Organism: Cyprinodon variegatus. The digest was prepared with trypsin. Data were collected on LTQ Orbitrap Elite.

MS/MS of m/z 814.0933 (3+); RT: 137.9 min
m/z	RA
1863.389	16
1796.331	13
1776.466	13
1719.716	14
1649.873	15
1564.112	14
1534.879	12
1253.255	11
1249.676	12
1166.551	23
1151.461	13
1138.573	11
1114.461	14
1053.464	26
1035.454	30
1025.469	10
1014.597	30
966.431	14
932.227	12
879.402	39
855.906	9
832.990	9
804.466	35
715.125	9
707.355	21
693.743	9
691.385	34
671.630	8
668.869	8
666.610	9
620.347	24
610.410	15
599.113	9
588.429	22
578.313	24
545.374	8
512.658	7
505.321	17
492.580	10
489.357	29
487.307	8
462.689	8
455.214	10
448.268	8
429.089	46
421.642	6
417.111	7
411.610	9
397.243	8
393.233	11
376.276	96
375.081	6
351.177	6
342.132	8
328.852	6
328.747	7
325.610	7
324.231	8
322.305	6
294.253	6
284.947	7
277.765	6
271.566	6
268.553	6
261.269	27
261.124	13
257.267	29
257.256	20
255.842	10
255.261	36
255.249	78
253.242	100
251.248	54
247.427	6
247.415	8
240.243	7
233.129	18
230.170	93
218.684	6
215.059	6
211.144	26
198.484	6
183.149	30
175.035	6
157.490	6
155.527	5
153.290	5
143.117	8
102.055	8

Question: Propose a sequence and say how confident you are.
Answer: (tmt)-YANEGDSSLPYPIIADEK(tmt) (confidence 99%)

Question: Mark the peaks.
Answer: 376.276 = y1, 230.170 = tag ion, 879.402 = b6, 804.466 = y5, 691.385 = y4, 1035.454 = b8-18, 1014.597 = y7, 1053.464 = b8, 620.347 = y3, 578.313 = b3, 1166.551 = b9, 707.355 = b4, 505.321 = y2, 966.431 = b7, 393.233 = b1, 1025.469 = a8, 487.307 = y2-18, 102.055 = immonium E

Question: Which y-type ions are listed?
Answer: y1, y2, y3, y4, y5 and y7.

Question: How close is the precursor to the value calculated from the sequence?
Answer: Compared with the calculated m/z (814.0931), the error amounts to +0.2 ppm.